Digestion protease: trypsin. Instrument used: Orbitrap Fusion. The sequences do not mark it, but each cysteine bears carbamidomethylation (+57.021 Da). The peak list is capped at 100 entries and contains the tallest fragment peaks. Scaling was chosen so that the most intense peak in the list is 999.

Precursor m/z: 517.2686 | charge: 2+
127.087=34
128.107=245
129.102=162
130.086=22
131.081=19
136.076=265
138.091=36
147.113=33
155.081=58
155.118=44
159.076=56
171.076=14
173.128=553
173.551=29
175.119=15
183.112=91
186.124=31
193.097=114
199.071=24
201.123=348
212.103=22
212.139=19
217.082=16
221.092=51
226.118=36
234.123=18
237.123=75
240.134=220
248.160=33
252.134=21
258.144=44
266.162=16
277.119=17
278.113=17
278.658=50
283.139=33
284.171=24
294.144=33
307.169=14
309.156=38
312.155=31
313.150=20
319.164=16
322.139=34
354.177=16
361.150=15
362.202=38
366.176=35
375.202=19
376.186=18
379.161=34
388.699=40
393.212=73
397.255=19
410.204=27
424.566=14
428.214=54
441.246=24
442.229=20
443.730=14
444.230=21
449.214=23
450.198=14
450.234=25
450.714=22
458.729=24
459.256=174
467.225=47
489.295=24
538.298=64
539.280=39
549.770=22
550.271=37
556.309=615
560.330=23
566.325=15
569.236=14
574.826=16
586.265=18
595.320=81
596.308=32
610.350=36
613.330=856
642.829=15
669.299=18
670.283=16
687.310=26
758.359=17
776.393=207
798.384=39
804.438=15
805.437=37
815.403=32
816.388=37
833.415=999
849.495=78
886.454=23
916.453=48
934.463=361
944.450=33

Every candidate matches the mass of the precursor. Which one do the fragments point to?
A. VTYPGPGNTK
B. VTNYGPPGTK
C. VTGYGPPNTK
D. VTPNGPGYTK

Answer: C (VTGYGPPNTK).

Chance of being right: 0.99
Ions assigned: [(147.11, "y1"), (248.16, "y2"), (362.20, "y3"), (459.26, "y4"), (556.31, "y5"), (278.66, "y5++"), (613.33, "y6"), (307.17, "y6++"), (776.39, "y7"), (388.70, "y7++"), (833.42, "y8"), (934.46, "y9"), (201.12, "b2"), (258.14, "b3"), (129.10, "y1-H2O"), (130.09, "y1-NH3"), (441.25, "y4-H2O"), (442.23, "y4-NH3"), (538.30, "y5-H2O"), (539.28, "y5-NH3"), (595.32, "y6-H2O"), (596.31, "y6-NH3"), (815.40, "y8-H2O"), (816.39, "y8-NH3"), (916.45, "y9-H2O"), (458.73, "y9-H2O++"), (183.11, "b2-H2O"), (240.13, "b3-H2O"), (173.13, "a2"), (127.09, "GP-CO internal"), (131.08, "TG-CO internal"), (155.08, "GP internal"), (159.08, "TG internal"), (193.10, "GY-CO internal"), (212.10, "PN internal"), (221.09, "GY internal"), (252.13, "GPP internal"), (278.11, "GYG internal"), (309.16, "PPN internal"), (313.15, "PNT internal"), (322.14, "TGY internal"), (366.18, "GPPN internal"), (379.16, "TGYG internal"), (410.20, "PPNT internal"), (136.08, "imm. Y")]